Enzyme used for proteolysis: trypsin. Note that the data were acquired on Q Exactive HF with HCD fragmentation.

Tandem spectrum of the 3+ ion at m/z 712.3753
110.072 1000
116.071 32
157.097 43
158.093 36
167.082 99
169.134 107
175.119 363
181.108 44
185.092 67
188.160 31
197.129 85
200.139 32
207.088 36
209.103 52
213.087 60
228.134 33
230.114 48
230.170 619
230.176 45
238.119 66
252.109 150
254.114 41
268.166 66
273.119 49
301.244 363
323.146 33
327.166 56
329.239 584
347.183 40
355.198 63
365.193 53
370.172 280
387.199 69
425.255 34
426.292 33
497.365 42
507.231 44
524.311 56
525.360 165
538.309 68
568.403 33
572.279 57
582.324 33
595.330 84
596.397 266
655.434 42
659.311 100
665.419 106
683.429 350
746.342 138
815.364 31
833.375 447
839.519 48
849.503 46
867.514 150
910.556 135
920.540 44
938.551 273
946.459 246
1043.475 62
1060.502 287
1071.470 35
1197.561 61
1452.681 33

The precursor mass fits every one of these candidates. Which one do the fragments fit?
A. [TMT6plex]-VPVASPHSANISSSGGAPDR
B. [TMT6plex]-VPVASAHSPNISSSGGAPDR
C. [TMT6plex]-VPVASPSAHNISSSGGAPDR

Option C. Looking at matched b and y ions, we get 16 for A, 16 for B and 19 for C.

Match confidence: firm
Fragment annotation:
* 110.07 = imm H
* 230.17 = cleaved tag
* 329.24 = b1
* 833.38 = y9
* 175.12 = y1
* 301.24 = a1
* 683.43 = b5
* 1060.50 = y11
* 370.17 = y3-NH3
* 938.55 = b8
* 596.40 = b4
* 946.46 = y10
* 525.36 = b3
* 252.11 = internal HN
* 867.51 = b7
* 746.34 = y8
* 910.56 = a8
* 169.13 = internal PV-CO
* 665.42 = b5-H2O
* 659.31 = y7
* 167.08 = internal SP-H2O
* 197.13 = internal PV
* 595.33 = b10^2
* 387.20 = y3
* 538.31 = b9^2
* 185.09 = internal SP
* 268.17 = internal PVA
* 355.20 = internal PVAS
* 1043.48 = y11-NH3
* 1197.56 = y12
* 213.09 = internal PD
* 572.28 = y6
* 365.19 = internal HNI
* 209.10 = internal AH
* 273.12 = y2-NH3
* 839.52 = a7
* 849.50 = b7-H2O
* 181.11 = internal AH-CO
* 507.23 = internal PSAHN
* 920.54 = b8-H2O
* 157.10 = internal SP-CO
* 655.43 = a5
* 497.37 = a3
* 158.09 = y1-NH3
* 323.15 = internal AHN
* 426.29 = b2
* 1452.68 = y15
* 568.40 = a4
* 228.13 = internal NI
* 200.14 = internal NI-CO
* 815.36 = y9-H2O